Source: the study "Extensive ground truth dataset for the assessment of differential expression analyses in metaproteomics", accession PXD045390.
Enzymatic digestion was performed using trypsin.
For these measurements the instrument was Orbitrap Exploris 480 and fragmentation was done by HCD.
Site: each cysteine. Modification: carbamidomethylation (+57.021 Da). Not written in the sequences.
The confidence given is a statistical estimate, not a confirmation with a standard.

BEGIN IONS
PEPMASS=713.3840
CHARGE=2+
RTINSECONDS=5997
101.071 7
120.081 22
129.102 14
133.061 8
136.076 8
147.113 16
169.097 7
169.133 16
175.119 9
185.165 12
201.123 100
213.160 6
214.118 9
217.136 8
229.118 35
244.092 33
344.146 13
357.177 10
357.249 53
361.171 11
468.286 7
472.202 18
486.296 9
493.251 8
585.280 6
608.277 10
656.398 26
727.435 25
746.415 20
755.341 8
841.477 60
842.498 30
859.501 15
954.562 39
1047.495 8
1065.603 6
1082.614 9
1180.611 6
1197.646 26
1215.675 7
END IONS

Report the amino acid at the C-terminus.
Lysine, written K.

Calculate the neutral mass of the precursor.
1424.753 Da, from (m/z − 1.00728) × 2.

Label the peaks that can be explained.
{"147.113": "y1 +K", "357.249": "y3 +PL", "486.296": "y4 +E", "656.398": "y6 +GL", "727.435": "y7 +A", "841.477": "y8 +N", "954.562": "y9 +L", "1082.614": "y10 +Q", "1197.646": "y11 +D", "229.118": "b2 +DI", "344.146": "b3 +D", "472.202": "b4 +Q", "585.280": "b5 +L", "129.102": "y1-H2O", "468.286": "y4-H2O", "1065.603": "y10-NH3", "1180.611": "y11-NH3", "201.123": "a2", "244.092": "DQ internal", "357.177": "IDQ internal", "101.071": "Imm-Q"}

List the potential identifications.
DIDQLNAGLEPLK (secure)

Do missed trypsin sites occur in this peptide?
None.

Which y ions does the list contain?
y1, y3, y4, y6, y7, y8, y9, y10 and y11.